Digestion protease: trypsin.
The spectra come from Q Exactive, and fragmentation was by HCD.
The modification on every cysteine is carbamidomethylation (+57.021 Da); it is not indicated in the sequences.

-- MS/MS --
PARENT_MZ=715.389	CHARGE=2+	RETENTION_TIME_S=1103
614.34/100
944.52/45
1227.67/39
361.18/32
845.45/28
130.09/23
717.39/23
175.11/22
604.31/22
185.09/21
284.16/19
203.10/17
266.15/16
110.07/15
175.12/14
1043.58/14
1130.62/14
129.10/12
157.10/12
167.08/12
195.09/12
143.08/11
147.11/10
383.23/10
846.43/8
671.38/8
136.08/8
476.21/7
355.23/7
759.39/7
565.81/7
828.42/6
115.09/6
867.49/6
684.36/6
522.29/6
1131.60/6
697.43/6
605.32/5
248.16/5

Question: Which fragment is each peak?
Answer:
y1 +R 175.12
y3 +GE 361.18
y4 +D 476.21
y5 +K 604.31
y6 +I 717.39
y7 +Q 845.45
y8 +V 944.52
y9 +V 1043.58
y9^2 522.29
y10 +S 1130.62
y10^2 565.81
y11 +P 1227.67
y11^2 614.34
b2 +TT 203.10
y7-NH3 828.42
b2-H2O 185.09
a2 175.11
internal PSV-H2O 266.15
internal PSV 284.16
internal PSVV 383.23

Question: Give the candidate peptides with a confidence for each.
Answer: TTPSVVQIKDGER (prob. 99%)

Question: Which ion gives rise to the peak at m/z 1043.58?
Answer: m/z: 1043.58 | Ion: y9 | Description: the last 9 residues (VVQIKDGER), charge 1+

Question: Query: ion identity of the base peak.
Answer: Ion y11^2 is the peak at m/z 614.34: the last 11 residues (PSVVQIKDGER), charge 2+.